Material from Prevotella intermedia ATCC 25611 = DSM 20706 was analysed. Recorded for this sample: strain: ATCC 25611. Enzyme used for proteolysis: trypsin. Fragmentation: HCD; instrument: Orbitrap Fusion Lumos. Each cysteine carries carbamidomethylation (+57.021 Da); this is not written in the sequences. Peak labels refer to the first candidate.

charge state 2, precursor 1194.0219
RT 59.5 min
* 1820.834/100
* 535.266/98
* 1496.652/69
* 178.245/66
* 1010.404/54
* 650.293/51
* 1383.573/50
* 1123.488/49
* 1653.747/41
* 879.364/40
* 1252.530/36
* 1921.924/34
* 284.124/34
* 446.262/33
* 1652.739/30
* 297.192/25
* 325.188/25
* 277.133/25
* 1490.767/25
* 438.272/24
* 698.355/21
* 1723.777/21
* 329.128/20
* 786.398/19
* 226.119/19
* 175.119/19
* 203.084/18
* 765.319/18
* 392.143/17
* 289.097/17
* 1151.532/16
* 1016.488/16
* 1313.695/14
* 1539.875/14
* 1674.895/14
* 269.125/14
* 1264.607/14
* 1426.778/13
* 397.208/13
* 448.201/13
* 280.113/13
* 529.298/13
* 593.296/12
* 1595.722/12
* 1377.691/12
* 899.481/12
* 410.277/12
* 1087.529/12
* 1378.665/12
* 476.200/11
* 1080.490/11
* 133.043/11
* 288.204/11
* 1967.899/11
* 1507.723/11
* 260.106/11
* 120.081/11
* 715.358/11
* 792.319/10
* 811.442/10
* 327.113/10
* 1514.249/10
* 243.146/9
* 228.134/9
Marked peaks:
175.119 y1
535.266 y5
650.293 y6
765.319 y7
879.364 y8
1010.404 y9
1123.488 y10
1252.530 y11
1383.573 y12
1496.652 y13
1595.722 y14
1652.739 y15
1723.777 y16
1820.834 y17
1967.899 y18
203.084 b2
260.106 b3
792.319 b8
226.119 internal PAG
228.134 internal AGV
289.097 internal AGC
325.188 internal PAGV
438.272 internal PAGVL
476.200 internal CFPA
120.081 immonium F
133.043 immonium C(cam)
1653.747 y15+i
Match: MAGCFPAGVLMEIMNDDGTMAR (confident, 99%)
Formula: C98H159N27O32S5 | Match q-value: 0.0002 | Protein match: Riboflavin biosynthesis protein RibBA (ribBA, A0A2A6EET6) | Species: Prevotella intermedia | Measured neutral mass: 2386.029 Da | Order taken from the database: M1-A2, G18-A21